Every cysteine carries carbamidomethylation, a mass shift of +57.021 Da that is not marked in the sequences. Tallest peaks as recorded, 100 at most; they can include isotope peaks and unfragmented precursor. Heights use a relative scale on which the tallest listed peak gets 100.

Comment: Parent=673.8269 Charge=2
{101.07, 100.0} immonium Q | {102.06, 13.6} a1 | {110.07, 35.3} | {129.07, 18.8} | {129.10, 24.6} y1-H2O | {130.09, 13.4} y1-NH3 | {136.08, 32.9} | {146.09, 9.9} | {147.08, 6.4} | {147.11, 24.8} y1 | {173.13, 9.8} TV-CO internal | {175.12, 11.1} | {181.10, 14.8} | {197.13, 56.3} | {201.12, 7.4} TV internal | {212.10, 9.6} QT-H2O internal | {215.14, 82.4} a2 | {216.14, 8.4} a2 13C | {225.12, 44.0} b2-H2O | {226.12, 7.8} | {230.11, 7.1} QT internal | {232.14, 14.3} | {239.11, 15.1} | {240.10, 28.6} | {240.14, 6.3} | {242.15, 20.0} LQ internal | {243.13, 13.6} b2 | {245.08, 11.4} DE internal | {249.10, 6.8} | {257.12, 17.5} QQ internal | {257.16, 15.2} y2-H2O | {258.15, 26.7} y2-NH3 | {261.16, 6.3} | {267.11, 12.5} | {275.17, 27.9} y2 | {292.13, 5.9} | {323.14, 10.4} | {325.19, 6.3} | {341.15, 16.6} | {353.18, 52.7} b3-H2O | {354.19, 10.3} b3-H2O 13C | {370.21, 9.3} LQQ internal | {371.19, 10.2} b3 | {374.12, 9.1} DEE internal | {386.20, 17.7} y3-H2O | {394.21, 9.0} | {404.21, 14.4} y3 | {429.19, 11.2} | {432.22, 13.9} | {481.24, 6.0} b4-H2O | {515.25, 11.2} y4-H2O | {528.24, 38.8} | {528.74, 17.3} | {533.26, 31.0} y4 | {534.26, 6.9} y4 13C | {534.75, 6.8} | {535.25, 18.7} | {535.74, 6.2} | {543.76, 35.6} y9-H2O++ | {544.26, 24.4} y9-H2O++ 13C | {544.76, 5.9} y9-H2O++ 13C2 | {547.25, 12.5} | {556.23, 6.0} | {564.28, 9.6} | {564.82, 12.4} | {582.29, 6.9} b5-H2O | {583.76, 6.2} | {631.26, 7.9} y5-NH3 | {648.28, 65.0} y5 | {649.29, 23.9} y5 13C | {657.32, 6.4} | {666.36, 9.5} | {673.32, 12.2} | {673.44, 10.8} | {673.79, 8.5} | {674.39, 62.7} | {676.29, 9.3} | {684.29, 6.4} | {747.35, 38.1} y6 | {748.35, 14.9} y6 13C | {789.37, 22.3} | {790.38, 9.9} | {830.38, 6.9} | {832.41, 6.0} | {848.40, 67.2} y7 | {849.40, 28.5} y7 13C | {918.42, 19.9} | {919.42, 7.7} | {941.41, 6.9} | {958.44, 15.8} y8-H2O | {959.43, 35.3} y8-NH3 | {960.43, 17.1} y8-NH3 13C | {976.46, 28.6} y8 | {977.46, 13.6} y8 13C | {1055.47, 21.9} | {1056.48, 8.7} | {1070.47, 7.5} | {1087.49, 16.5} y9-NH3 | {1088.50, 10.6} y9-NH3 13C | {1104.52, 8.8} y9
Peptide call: ELQQTVDEEQK
Match probability: 0.99
Modified residues: none; Molecular formula: C55H91N15O24; Mass error: +2.3 ppm; Intensity explained: 60%
Another precursor seems to contribute: YQHELEDAEGR/2 at m/z 673.80, with y1 175.12, y2 232.14, b2 292.13, b3 429.19, y4 432.22, y5 547.25, y6 676.29, y7 789.37, y8 918.42, y9 1055.47

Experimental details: enzyme=trypsin. Fragmentation: HCD.